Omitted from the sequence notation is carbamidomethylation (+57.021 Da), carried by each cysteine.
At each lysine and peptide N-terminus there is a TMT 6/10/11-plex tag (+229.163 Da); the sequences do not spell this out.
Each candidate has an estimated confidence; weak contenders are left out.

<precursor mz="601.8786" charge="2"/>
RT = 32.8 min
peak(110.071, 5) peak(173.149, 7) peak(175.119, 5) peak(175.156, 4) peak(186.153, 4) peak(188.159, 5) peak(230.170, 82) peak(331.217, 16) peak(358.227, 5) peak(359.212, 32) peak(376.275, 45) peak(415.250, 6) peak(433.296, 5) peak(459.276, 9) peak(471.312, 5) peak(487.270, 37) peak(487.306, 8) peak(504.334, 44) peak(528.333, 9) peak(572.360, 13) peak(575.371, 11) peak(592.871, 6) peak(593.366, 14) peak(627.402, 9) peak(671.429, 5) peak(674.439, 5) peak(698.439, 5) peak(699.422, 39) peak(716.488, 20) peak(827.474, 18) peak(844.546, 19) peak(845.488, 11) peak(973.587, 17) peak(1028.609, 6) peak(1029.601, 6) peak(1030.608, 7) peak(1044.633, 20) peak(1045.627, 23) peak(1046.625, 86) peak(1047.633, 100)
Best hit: EINLAGK, likely; QLEVAGK, unlikely
More than one sequence is compatible with the scan.
Neutral mass: 1201.743 Da
Identified fragments under the best match:
peak(110.071, 5)(unassigned) peak(173.149, 7)(unassigned) peak(175.119, 5)(unassigned) peak(175.156, 4)(unassigned) peak(186.153, 4)(unassigned) peak(188.159, 5)(unassigned) peak(230.170, 82)(cleaved tag) peak(331.217, 16)(a1) peak(358.227, 5)(unassigned) peak(359.212, 32)(b1) peak(376.275, 45)(y1) peak(415.250, 6)(unassigned) peak(433.296, 5)(y2) peak(459.276, 9)(unassigned) peak(471.312, 5)(unassigned) peak(487.270, 37)(unassigned) peak(487.306, 8)(y3-NH3) peak(504.334, 44)(y3) peak(528.333, 9)(unassigned) peak(572.360, 13)(unassigned) peak(575.371, 11)(unassigned) peak(592.871, 6)(prec-H2O²⁺) peak(593.366, 14)(prec-NH3²⁺) peak(627.402, 9)(unassigned) peak(671.429, 5)(a4) peak(674.439, 5)(unassigned) peak(698.439, 5)(unassigned) peak(699.422, 39)(b4) peak(716.488, 20)(unassigned) peak(827.474, 18)(b6) peak(844.546, 19)(y6) peak(845.488, 11)(unassigned) peak(973.587, 17)(unassigned) peak(1028.609, 6)(unassigned) peak(1029.601, 6)(unassigned) peak(1030.608, 7)(unassigned) peak(1044.633, 20)(unassigned) peak(1045.627, 23)(unassigned) peak(1046.625, 86)(unassigned) peak(1047.633, 100)(unassigned)

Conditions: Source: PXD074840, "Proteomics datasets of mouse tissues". Sample organism: Mus musculus. Experimental condition: strain: C57BL/6N; sex: male and female mixed in TMT set. The proteins were cleaved with trypsin. Mass spectrometer: Orbitrap Exploris 240. Fragmentation method: HCD.